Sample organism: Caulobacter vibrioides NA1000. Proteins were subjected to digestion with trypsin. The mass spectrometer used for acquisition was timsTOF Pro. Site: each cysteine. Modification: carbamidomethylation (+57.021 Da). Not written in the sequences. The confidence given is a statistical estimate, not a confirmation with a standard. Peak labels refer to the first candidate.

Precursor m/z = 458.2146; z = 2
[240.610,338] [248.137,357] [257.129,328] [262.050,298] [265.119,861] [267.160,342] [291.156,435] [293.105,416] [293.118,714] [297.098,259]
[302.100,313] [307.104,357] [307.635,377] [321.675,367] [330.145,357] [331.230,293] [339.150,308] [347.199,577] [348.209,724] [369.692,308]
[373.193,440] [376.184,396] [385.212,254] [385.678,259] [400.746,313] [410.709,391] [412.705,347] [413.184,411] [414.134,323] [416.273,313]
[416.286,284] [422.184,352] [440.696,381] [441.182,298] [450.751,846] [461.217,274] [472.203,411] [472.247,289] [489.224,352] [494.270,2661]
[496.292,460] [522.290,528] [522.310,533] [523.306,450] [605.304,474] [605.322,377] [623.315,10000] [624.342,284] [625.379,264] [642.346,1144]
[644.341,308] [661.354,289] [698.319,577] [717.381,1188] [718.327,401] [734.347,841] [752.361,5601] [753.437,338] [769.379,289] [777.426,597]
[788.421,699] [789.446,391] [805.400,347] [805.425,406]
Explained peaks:
  347.199 y3 +ATR
  494.270 y4 +F
  623.315 y5 +E
  752.361 y6 +E
  293.118 b2 +YE
  605.304 y5-H2O
  734.347 y6-H2O
  265.119 a2
Best candidate: YEEFATR
Reliability: 95%
PTMs: none | Formula: C41H58N10O14 | Theoretical neutral mass: 914.4134 Da | Mass error: +1.4 ppm | Intensity explained: 49% | Cleavages seen: 4 of 6 | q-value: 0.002 | Measured neutral mass: 914.415 Da | Stretches of unproven order: A5-R7